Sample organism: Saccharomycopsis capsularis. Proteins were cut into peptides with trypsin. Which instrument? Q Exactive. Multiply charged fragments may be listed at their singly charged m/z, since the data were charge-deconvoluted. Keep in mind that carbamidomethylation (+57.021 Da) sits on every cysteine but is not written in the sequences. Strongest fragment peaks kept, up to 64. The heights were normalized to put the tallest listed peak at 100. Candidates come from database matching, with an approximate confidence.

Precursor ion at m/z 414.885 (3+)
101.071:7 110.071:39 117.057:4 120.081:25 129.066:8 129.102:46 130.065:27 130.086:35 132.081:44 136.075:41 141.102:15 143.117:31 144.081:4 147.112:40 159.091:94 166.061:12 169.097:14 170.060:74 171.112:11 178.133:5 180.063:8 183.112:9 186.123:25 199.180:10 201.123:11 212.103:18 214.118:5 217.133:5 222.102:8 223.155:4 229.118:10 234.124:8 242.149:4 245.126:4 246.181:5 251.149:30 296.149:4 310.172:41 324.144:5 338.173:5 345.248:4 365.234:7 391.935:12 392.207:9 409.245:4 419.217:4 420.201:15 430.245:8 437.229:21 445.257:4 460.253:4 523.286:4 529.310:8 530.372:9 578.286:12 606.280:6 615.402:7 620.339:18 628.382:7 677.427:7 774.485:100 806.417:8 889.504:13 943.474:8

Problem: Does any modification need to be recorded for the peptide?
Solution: No reportable modification.

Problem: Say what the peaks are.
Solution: y1 at 147.112; y2 at 310.172; y3 at 409.245; y4 at 523.286; y5 at 620.339; y6 at 806.417; y7 at 943.474; b3 at 437.229; y1-18 at 129.102; y1-17 at 130.086; b3-18 at 419.217; imm H at 110.071; imm Y at 136.075; imm W at 159.091

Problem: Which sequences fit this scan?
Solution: WLHWPNVYK (firm, 99%)

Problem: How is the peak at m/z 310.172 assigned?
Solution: mz=310.172; ion=y2; description=the last 2 residues (YK), charge 1+